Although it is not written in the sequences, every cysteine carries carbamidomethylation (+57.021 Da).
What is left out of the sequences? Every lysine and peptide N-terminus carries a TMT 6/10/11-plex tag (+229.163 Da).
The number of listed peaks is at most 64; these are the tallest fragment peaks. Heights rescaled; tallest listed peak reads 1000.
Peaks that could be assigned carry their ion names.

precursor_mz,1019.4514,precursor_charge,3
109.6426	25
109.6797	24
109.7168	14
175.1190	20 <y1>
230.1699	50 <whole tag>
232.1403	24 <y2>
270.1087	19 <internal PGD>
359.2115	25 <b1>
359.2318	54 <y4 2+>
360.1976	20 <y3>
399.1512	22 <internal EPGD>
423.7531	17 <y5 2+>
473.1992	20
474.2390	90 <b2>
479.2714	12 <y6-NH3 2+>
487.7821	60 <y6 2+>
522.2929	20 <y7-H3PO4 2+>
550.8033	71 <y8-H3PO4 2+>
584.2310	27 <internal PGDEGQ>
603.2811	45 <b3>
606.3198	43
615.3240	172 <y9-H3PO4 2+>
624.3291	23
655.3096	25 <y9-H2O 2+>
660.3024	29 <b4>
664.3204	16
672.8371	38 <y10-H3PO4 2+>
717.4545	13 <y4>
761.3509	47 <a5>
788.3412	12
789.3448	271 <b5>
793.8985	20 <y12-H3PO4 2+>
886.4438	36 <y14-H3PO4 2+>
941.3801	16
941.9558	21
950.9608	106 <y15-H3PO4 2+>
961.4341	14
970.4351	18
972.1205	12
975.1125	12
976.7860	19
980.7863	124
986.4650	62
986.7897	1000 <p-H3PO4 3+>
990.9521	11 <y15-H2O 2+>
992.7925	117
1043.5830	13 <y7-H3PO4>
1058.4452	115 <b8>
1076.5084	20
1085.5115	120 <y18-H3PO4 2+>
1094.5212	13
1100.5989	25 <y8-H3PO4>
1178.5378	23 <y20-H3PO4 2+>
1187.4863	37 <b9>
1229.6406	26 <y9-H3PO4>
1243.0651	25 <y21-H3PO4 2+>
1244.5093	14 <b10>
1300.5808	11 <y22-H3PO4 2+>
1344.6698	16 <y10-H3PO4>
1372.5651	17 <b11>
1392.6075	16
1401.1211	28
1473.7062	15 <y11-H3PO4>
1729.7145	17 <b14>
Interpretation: EDEGEPGDEGQLEDEGS[Phospho]QEKQGR - 99%
Elemental formula: C114[13C]8H193N32[15N]2O55P; Precursor mass error: +0.9 ppm; Intensity explained: 81%; Bond coverage: 16 of 22; From protein: Transcription elongation factor A protein-like 3 (TCEAL3, Q969E4); Location: 49-71; Protein's organism: Homo sapiens; Precursor neutral mass: 3055.332 Da; Order not fixed by the main ion series: P6-D8, L12-D14, E15-S17

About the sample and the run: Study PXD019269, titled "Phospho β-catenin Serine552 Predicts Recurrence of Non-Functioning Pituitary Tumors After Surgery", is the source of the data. The sample is from Homo sapiens. Sample details: material: pituitary tumour tissue; clinical group: non-functioning pituitary tumour; extract: TiO2 phosphopeptide enrichment; tmt channels: non-invasive/non-recurrent (126), invasive (127, 129), recurrent (130); fraction: bRPLC fraction 5. For digestion, trypsin was used. Measured on LTQ Orbitrap (HCD).